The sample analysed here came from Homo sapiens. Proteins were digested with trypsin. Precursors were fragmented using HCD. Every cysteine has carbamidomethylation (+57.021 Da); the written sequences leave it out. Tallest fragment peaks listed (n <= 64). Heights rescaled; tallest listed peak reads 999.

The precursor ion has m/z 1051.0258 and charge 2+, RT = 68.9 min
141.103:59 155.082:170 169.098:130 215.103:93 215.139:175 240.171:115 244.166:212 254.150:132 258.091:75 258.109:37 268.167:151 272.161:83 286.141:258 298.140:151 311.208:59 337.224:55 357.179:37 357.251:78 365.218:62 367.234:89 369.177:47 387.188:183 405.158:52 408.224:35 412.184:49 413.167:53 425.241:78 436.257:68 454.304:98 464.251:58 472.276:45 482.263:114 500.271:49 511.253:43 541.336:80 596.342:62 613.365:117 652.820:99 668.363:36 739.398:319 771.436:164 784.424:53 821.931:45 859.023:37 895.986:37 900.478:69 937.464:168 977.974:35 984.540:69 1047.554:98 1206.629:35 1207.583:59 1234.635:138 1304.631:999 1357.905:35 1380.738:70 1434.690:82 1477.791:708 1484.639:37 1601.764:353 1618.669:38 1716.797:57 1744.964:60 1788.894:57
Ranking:
* ITGLDPAEPCFQ[Deamidated]GTPELVR (90%)
PTMs: deamidation on Q12
Molecular formula: C92H145N23O31S
Error: +8.2 ppm
Protein match: Pancreatic triacylglycerol lipase (PNLIP, P16233)
Position in protein: 189-207
Taxon: Homo sapiens
Observed mass: 2100.037 Da
Stretches of unproven order: I1-T2, P6-A7, G13-T14, P15-R19
Peak assignments: 141.103 PA-CO internal; 169.098 PA internal; 215.139 b2; 244.166 a3; 254.150 b3-H2O; 258.091 PC internal; 272.161 b3; 286.141 GLD internal; 298.140 PAE internal; 367.234 b4-H2O; 387.188 TGLD internal; 405.158 PCF internal; 413.167 DPAE internal; 472.276 a5; 482.263 b5-H2O; 500.271 b5; 596.342 y5-NH3; 613.365 y5; 652.820 y11 2+; 668.363 b7; 771.436 y7; 900.478 y8; 1047.554 y9; 1207.583 y10; 1304.631 y11; 1601.764 y14; 1716.797 y15